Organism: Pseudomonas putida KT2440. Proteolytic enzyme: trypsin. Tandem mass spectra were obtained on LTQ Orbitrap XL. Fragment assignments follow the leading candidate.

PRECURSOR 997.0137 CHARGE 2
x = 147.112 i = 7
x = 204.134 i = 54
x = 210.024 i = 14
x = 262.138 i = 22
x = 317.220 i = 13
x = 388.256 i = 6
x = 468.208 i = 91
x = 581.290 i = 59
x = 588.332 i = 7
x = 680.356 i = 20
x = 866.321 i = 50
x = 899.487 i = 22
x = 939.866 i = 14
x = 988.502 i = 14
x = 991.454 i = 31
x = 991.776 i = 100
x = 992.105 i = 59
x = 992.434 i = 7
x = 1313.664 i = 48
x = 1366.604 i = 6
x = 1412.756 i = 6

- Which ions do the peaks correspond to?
  147.112 is y1, 204.134 is y2, 317.220 is y3, 388.256 is y4, 588.332 is y6, 899.487 is y9, 1313.664 is y13, 1412.756 is y14, 468.208 is b4, 581.290 is b5, 680.356 is b6, 988.502 is p-NH3++

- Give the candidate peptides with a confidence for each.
  - [Gln->pyro-Glu]-QVEQLVNGDKPVDAEALGK, 99%

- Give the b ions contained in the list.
  b4, b5 and b6.

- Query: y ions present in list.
  y1, y2, y3, y4, y6, y9, y13 and y14.

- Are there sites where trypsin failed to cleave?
  Zero.